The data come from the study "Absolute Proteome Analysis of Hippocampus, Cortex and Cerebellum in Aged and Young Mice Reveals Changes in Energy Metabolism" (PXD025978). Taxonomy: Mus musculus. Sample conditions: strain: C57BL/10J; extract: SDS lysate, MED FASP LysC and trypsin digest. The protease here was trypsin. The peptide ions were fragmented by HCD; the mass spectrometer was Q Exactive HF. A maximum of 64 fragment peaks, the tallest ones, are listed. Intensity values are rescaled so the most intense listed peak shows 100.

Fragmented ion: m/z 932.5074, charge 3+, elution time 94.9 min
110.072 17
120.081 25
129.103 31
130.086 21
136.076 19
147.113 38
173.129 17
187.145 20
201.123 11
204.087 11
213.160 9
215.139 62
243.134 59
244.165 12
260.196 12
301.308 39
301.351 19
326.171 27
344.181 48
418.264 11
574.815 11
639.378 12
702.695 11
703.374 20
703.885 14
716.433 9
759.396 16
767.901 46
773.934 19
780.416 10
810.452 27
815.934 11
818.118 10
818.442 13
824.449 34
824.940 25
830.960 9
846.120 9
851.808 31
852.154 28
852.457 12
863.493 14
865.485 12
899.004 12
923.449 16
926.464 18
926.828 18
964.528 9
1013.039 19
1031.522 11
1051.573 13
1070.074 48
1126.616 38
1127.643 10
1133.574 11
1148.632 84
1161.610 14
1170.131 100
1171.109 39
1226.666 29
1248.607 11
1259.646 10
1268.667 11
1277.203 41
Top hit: LETLSLNNNHLRELPSTFGQLSALK
Chance of being right: 99%
Modifications: none | Formula: C123H203N35O39 | Calculated monoisotopic mass: 2794.4977 Da | Cleavages seen: 18 of 24 | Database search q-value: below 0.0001 | Source protein: Leucine-rich repeat-containing protein 57 (Lrrc57, Q9D1G5) | Location: 87-111 | Organism: Mus musculus | Neutral mass: 2794.500 Da
What each peak is: 110.072: Imm-H, 120.081: Imm-F, 129.103: y1-H2O+, 130.086: y1-NH3+, 147.113: y1+, 201.123: y4-NH3++, 215.139: a2+, 243.134: b2+, 260.196: y2+, 326.171: b3-H2O+, 344.181: b3+, 418.264: y4+, 574.815: y11++, 639.378: b6-H2O+, 703.374: b12++, 716.433: y7+, 759.396: b13-NH3++, 767.901: b13++, 773.934: y14++, 815.934: b14-NH3++, 818.118: y22+++, 824.449: b14++, 863.493: y8+, 899.004: y16++, 926.828: precursor-NH3+++, 964.528: y9+, 1013.039: y18++, 1031.522: b18-H2O++, 1051.573: y10+, 1070.074: y19++, 1126.616: y20++, 1148.632: y11+, 1161.610: y21-NH3++, 1170.131: y21++, 1226.666: y22++, 1259.646: b23-H2O++, 1268.667: b23++, 1277.203: y23++